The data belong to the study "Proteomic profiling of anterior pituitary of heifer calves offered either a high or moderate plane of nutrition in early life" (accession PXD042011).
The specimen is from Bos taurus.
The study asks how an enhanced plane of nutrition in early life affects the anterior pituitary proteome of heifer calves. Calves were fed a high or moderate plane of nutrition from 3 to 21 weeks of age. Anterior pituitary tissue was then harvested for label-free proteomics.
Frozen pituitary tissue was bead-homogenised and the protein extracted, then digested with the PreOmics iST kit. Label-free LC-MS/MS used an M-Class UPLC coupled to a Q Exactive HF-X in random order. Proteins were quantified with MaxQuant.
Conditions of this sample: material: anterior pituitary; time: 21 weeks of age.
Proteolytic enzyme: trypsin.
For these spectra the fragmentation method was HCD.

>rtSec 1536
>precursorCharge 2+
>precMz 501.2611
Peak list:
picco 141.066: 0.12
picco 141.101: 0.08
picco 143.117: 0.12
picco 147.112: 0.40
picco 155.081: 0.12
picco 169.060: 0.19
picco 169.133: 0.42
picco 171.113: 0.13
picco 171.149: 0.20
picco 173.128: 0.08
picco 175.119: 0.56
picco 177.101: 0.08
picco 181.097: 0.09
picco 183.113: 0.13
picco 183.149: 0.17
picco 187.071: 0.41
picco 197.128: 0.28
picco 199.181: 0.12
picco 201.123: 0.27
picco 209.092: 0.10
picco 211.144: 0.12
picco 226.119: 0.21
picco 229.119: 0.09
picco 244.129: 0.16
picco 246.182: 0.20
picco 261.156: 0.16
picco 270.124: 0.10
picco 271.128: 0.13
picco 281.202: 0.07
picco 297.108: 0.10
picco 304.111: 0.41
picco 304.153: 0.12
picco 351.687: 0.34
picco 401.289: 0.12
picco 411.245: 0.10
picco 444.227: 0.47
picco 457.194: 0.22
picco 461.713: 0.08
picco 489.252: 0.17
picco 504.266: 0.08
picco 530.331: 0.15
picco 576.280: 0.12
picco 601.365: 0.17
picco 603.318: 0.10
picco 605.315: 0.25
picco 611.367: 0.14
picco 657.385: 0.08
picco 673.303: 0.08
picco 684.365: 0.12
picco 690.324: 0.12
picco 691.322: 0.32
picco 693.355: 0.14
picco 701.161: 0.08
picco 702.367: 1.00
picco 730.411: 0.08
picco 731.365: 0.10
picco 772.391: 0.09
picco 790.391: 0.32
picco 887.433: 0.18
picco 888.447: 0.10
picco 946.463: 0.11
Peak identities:
147.112,y1
169.060,b2-18
187.071,b2
246.182,y2
351.687,y6^2
457.194,int. PTEE
504.266,y4
605.315,y5
684.365,y6-18
702.367,y6
Best match: EGLPTEEVK
Confidence in the match: confident
Mods: none
Mass error: -0.0 ppm
Explained intensity: 28%
Bonds covered: 6 of 8
Organism: Bos taurus
Observed mass: 1000.508 Da
Order not shown by the fragments: E1-G2